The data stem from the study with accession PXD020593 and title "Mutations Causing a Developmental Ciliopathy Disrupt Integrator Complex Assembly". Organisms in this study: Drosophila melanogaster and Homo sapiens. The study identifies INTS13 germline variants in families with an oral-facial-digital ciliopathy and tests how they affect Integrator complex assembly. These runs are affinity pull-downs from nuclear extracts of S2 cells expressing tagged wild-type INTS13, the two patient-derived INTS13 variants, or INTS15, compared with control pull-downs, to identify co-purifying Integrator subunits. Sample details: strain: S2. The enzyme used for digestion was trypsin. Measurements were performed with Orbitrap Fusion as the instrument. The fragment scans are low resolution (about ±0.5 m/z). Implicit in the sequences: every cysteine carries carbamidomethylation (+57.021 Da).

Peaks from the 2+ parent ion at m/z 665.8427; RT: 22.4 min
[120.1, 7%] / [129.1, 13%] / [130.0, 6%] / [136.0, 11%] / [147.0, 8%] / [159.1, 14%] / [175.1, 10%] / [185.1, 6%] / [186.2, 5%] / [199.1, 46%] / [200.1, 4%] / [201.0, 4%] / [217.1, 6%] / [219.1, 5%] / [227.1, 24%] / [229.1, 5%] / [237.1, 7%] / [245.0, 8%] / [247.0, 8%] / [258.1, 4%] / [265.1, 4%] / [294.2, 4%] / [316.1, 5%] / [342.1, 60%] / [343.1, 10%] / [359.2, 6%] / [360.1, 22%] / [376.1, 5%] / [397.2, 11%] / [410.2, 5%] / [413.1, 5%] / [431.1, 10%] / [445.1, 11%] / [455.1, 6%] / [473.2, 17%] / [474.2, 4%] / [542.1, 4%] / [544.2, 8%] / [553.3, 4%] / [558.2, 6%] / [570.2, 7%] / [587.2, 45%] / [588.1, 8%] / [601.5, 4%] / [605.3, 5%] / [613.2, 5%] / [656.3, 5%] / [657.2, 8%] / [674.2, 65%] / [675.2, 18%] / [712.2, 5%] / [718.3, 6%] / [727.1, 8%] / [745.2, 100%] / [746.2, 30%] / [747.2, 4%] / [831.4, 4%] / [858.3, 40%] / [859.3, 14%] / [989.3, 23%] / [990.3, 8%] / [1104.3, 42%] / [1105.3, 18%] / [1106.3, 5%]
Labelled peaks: 175.1 y1 +R, 376.1 y3 +SN, 587.2 y5 +PN, 674.2 y6 +S, 745.2 y7 +A, 858.3 y8 +L, 989.3 y9 +M, 1104.3 y10 +D, 227.1 b2 +LL, 342.1 b3 +D, 473.2 b4 +M, 359.2 y3-NH3, 570.2 y5-NH3, 656.3 y6-H2O, 727.1 y7-H2O, 455.1 b4-H2O, 199.1 a2, 445.1 a4, 558.2 a5, 474.2 b4 M+1, 588.1 y5 M+1, 675.2 y6 M+1, 746.2 y7 M+1, 859.3 y8 M+1, 990.3 y9 M+1, 1105.3 y10 M+1
Interpretation: LLDMLASPNSNR
Conf.: 0.99
Modified residues: none
Calculated monoisotopic mass: 1329.6711 Da
Share of listed intensity explained: 71%
Source protein: Integrator complex subunit 1 (IntS1, Q9W1C5)
Position in protein: 1311-1322
Observed mass: 1329.671 Da